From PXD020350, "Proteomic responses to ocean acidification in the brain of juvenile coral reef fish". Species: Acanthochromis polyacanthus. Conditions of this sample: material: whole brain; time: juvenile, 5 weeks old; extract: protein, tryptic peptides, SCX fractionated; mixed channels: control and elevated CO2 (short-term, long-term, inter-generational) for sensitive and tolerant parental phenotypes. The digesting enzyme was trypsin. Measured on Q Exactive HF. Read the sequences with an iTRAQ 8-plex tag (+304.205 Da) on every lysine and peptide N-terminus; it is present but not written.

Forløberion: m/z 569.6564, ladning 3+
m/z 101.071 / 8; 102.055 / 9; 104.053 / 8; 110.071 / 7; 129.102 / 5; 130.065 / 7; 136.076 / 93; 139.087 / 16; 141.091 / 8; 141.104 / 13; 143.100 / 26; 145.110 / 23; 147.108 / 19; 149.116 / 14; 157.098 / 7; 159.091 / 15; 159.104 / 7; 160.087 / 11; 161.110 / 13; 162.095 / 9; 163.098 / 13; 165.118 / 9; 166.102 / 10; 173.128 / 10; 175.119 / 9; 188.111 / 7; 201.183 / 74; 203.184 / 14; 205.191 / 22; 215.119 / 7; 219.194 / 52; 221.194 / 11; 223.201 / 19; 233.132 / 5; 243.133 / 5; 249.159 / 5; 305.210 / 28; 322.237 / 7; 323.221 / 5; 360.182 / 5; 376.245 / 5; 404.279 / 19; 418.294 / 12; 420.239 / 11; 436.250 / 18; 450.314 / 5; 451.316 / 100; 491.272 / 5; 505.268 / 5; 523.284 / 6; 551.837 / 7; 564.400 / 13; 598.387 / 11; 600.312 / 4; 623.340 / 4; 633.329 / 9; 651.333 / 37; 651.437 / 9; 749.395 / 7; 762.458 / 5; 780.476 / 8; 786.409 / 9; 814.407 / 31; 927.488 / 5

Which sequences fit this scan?
MSQYLESLK
Assignment confidence: 99%

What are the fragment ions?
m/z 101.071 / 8 [immonium Q]; 102.055 / 9 [immonium E]; 104.053 / 8 [immonium M]; 110.071 / 7 [none]; 129.102 / 5 [none]; 130.065 / 7 [none]; 136.076 / 93 [immonium Y]; 139.087 / 16 [none]; 141.091 / 8 [none]; 141.104 / 13 [none]; 143.100 / 26 [none]; 145.110 / 23 [none]; 147.108 / 19 [none]; 149.116 / 14 [none]; 157.098 / 7 [none]; 159.091 / 15 [none]; 159.104 / 7 [none]; 160.087 / 11 [none]; 161.110 / 13 [none]; 162.095 / 9 [none]; 163.098 / 13 [none]; 165.118 / 9 [none]; 166.102 / 10 [none]; 173.128 / 10 [none]; 175.119 / 9 [none]; 188.111 / 7 [none]; 201.183 / 74 [none]; 203.184 / 14 [none]; 205.191 / 22 [none]; 215.119 / 7 [none]; 219.194 / 52 [none]; 221.194 / 11 [none]; 223.201 / 19 [none]; 233.132 / 5 [none]; 243.133 / 5 [none]; 249.159 / 5 [none]; 305.210 / 28 [tag ion]; 322.237 / 7 [none]; 323.221 / 5 [none]; 360.182 / 5 [none]; 376.245 / 5 [none]; 404.279 / 19 [none]; 418.294 / 12 [none]; 420.239 / 11 [none]; 436.250 / 18 [b1]; 450.314 / 5 [none]; 451.316 / 100 [y1]; 491.272 / 5 [none]; 505.268 / 5 [b2-H2O]; 523.284 / 6 [b2]; 551.837 / 7 [none]; 564.400 / 13 [y2]; 598.387 / 11 [none]; 600.312 / 4 [none]; 623.340 / 4 [a3]; 633.329 / 9 [b3-H2O]; 651.333 / 37 [b3]; 651.437 / 9 [y3]; 749.395 / 7 [none]; 762.458 / 5 [y4-H2O]; 780.476 / 8 [y4]; 786.409 / 9 [a4]; 814.407 / 31 [b4]; 927.488 / 5 [b5]

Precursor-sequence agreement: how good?
Calculation gives m/z 569.6584, hence an error of -3.5 ppm.

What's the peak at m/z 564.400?
At m/z 564.400 the ion is y2, which denotes the last 2 residues (LK), charge 1+.